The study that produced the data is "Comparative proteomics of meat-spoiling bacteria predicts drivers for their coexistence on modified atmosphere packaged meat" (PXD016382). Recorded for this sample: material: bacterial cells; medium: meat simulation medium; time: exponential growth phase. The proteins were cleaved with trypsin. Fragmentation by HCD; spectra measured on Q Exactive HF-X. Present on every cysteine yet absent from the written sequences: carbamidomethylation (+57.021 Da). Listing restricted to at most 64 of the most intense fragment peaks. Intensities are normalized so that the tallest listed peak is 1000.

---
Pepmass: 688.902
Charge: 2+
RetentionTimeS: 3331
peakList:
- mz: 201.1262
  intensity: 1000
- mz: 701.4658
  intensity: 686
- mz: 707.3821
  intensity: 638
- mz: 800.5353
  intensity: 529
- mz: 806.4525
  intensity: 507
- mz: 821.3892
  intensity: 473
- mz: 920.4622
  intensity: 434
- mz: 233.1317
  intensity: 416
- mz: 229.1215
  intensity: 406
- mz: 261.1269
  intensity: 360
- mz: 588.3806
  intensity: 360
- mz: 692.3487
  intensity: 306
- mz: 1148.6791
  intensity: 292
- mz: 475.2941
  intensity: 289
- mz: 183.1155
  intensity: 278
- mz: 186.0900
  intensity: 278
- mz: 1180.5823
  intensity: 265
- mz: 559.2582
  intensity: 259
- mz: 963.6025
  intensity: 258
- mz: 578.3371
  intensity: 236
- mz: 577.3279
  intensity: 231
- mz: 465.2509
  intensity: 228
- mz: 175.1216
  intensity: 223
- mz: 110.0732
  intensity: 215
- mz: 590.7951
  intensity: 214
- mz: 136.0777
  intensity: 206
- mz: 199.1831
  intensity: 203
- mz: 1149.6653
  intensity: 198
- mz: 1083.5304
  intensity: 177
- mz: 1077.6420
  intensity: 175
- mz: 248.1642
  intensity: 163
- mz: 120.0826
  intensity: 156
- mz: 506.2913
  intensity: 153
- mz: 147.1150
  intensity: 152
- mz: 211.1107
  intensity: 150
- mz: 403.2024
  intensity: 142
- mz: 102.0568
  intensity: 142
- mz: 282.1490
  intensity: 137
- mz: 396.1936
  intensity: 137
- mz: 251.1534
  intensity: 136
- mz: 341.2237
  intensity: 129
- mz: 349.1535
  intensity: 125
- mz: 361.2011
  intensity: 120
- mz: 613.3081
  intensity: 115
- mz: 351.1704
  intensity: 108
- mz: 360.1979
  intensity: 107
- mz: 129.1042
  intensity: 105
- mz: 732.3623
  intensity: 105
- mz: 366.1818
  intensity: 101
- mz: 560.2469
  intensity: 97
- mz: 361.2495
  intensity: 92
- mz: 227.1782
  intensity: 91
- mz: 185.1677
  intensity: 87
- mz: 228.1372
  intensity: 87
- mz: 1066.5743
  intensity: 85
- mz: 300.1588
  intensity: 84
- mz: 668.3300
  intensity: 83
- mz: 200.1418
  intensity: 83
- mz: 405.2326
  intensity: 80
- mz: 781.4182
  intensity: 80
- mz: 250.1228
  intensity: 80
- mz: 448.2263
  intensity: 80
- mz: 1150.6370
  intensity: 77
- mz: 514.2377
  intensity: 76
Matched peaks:
* 147.1150 = y(1) +K
* 248.1642 = y(2) +T
* 361.2495 = y(3) +L
* 475.2941 = y(4) +N
* 588.3806 = y(5) +L
* 701.4658 = y(6) +I
* 800.5353 = y(7) +V
* 963.6025 = y(8) +Y
* 1077.6420 = y(9) +N
* 1148.6791 = y(10) +A
* 229.1215 = b(2) +EV
* 300.1588 = b(3) +A
* 129.1042 = y(1)-H2O
* 211.1107 = b(2)-H2O
* 282.1490 = b(3)-H2O
* 396.1936 = b(4)-H2O
* 559.2582 = b(5)-H2O
* 560.2469 = b(5)-NH3
* 102.0568 = a(1)
* 201.1262 = a(2)
* 341.2237 = int(ILN)
* 349.1535 = int(ANY)
* 448.2263 = int(VANY)
* 136.0777 = imm(Y)
Proposed peptides: {"EVANYVILNLTK": "firm, 99%"}
Elemental formula: C63H105N15O19
Explained intensity: 43%
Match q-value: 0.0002
Organism: Brochothrix thermosphacta
Order not fixed by the main ion series: E1-V2